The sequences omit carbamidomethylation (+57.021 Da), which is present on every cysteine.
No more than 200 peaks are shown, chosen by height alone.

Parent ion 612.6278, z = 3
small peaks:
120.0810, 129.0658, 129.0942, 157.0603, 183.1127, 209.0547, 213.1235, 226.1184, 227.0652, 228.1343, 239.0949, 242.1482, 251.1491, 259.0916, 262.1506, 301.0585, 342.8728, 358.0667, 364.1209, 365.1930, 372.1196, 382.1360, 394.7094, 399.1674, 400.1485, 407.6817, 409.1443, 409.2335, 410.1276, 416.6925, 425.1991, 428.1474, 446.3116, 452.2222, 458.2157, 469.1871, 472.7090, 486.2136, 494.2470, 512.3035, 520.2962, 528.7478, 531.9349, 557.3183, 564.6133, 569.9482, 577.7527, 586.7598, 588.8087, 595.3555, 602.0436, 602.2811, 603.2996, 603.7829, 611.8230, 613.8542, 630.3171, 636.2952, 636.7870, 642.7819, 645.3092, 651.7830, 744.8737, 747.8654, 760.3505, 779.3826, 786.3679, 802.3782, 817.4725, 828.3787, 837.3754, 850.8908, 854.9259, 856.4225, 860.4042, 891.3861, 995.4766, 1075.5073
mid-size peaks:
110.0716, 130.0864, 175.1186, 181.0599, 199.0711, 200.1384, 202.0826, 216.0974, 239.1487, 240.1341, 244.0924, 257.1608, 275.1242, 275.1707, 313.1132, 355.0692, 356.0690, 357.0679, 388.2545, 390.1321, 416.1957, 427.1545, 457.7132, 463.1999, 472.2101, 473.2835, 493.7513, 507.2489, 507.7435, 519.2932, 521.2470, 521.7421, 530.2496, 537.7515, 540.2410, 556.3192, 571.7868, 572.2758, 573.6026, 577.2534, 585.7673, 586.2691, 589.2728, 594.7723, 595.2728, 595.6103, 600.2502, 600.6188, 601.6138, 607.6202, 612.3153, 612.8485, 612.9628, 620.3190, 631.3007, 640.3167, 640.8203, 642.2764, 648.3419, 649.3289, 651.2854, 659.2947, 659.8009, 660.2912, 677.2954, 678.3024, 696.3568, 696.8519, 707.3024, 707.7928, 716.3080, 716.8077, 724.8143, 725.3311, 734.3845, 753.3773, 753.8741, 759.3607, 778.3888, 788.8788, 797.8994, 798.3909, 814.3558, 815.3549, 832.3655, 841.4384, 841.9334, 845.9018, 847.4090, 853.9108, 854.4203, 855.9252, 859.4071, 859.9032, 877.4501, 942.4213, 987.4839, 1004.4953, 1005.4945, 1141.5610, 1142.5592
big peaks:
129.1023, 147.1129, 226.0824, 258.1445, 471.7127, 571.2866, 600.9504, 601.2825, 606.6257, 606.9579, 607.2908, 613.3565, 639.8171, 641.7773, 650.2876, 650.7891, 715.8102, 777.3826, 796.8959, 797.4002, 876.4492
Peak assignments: 147.1129 y1 +K, 275.1707 y2 +Q, 388.2545 y3 +L, 519.2932 y4 +M, 648.3419 y5 +E, 777.3826 y6 +E, 876.4492 y7 +V, 1004.4953 y8 +Q, 1141.5610 y9 +H, 571.2866 y9^2, 639.8171 y10^2 +H, 696.3568 y11^2 +L, 753.3773 y12^2 +N, 796.8959 y13^2 +S, 853.9108 y14^2 +N, 244.0924 b2 +EN, 832.3655 b7, 530.2496 b9^2 +QV, 594.7723 b10^2 +E, 659.2947 b11^2 +E, 724.8143 b12^2 +M, 129.1023 y1-18, 130.0864 y1-17, 257.1608 y2-18, 258.1445 y2-17, 759.3607 y6-18, 760.3505 y6-17, 987.4839 y8-17, 493.7513 y8-18^2, 494.2470 y8-17^2, 744.8737 y12-17^2, 226.0824 b2-18, 227.0652 b2-17, 313.1132 b3-18, 427.1545 b4-18, 540.2410 b5-18, 677.2954 b6-18, 814.3558 b7-18, 407.6817 b7-18^2, 942.4213 b8-18, 471.7127 b8-18^2, 521.2470 b9-18^2, 521.7421 b9-17^2, 585.7673 b10-18^2, 650.2876 b11-18^2, 715.8102 b12-18^2, 216.0974 a2, 606.6257 precursor-18^3, 200.1384 internal NL-28, 202.0826 internal NS, 228.1343 internal NL, 242.1482 internal LQ, 251.1491 internal LH, 259.0916 internal EE, 275.1242 internal HH, 365.1930 internal NLH, 372.1196 internal EEM-18, 390.1321 internal EEM, 452.2222 internal SNLH, 110.0716 immonium H, 472.2101 b8-18^2+i, 472.7090 b8-18^2+2i, 520.2962 y4+i, 571.7868 y9^2+i, 586.2691 b10-18^2+i, 606.9579 precursor-18^3+i, 607.2908 precursor-18^3+2i, 607.6202 precursor-18^3+3i, 640.3167 y10^2+i, 640.8203 y10^2+2i, 650.7891 b11-18^2+i, 651.2854 b11-18^2+2i, 651.7830 b11-18^2+3i, 659.8009 b11^2+i, 678.3024 b6-18+i, 696.8519 y11^2+i, 716.3080 b12-18^2+i, 716.8077 b12-18^2+2i, 753.8741 y12^2+i, 778.3888 y6+i, 797.4002 y13^2+i, 797.8994 y13^2+2i, 815.3549 b7-18+i, 854.4203 y14^2+i, 854.9259 y14^2+2i, 877.4501 y7+i, 1005.4945 y8+i, 1142.5592 y9+i
Suggested sequence: ENSNLHHQVEEMLQK
Confidence in the match: near certain
Modified residues: none; Calculated mass: 1834.8632 Da; Backbone bonds with an ion: 14 of 14; Protein's organism: Homo sapiens; Order taken from the database: none

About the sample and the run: The material is from Homo sapiens. Digestion enzyme: trypsin. Dissociation method: HCD.